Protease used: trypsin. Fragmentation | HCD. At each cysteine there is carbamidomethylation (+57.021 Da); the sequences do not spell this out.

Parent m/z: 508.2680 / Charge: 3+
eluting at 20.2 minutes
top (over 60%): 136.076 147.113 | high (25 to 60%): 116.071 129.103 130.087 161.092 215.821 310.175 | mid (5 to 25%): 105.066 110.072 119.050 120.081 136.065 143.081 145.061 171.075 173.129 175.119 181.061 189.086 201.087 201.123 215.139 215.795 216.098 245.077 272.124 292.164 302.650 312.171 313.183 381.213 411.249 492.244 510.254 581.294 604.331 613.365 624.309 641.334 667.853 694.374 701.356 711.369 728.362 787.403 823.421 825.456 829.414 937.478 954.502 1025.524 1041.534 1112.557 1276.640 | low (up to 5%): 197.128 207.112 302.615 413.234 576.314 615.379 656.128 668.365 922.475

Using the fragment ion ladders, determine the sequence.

At charge 3+, a precursor m/z of 508.2680 gives a neutral mass of 1521.782 Da.

Series: y; read from: C-terminus; start: water plus a proton (19.018):
y1 147.113: +128.095 = K
y2 310.175: +163.062 = Y
y3 381.213: +71.038 = A
y4 510.254: +129.041 = E
y5 581.294: +71.040 = A
y6 694.374: +113.080 = L/I
y7 823.421: +129.047 = E
y8 922.475: +99.054 = V
Last y ion to MH+: 600.31 = an unread stretch

b series, N-terminal residue first, counted from a proton (1.007):
b2 189.086: +188.079 = a gap that could be G + M, or S + T
b(n) 829.414: +640.328 = an unread stretch

Across the two ladders, b 189.086 to the complement of y 922.475: 412.24 = an unread stretch

Sequence with mass gaps: [188.079][412.24]VELAEAYK. L = Leu or Ile.

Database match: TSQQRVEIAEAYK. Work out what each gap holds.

The gap of 188.079 is TS, calculated 188.080.
The gap of 412.24 is QQR, calculated 412.218.
Peptide mass: 1521.779 Da (calculated).

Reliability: very strong
Matched peaks:
immonium Y	136.076
y1	147.113
a2	161.092
y1-H2O	129.103
y2	310.175
y1-NH3	130.087
b2	189.086
y5	581.294
y3	381.213
int. AE	201.087
y6	694.374
y7	823.421
y12++	711.369
int. SQ	216.098
b7	829.414
int. AEA	272.124
y11++	667.853
y4	510.254
b2-H2O	171.075
y4-H2O	492.244
y2-H2O	292.164
y8	922.475